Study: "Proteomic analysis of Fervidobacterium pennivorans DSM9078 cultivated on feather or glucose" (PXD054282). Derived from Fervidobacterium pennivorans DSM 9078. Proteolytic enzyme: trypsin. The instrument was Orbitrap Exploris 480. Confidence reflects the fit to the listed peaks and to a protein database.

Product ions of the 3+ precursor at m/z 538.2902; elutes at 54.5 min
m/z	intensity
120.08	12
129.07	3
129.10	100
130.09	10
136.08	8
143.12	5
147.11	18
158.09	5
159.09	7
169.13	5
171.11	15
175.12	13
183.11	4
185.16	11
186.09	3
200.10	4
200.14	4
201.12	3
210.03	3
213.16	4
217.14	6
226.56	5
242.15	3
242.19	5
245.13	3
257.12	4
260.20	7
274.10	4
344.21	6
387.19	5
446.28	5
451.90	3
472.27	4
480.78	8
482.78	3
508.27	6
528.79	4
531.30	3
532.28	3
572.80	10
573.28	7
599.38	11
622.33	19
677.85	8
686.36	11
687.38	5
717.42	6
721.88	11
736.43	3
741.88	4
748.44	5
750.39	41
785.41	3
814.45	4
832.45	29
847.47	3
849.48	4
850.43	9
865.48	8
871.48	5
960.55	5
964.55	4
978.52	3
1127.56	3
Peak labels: 175.12: y1 +R; 531.30: y4 +WGI; 344.21: y5^2+ +R; 508.27: y8^2+ +NVD; 572.80: y9^2+ +E; 622.33: y10^2+ +V; 686.36: y11^2+ +Q; 721.88: y12^2+ +A; 750.39: y13^2+ +G; 171.11: b2 +LG; 242.15: b3 +A; 158.09: y1-17; 785.41: y6-17; 1127.56: y9-17; 677.85: y11-17^2+; 741.88: y13-17^2+; 143.12: a2; 532.28: precursor-18^3+; 257.12: internal GAQ; 159.09: imm(W)
Matches:
- LGAQVENVDRWGIR, probability 0.99
Modified residues: none
Theoretical neutral mass: 1611.8481 Da
Precursor neutral mass: 1611.849 Da
Order not shown by the fragments: N7-D9, W11-I13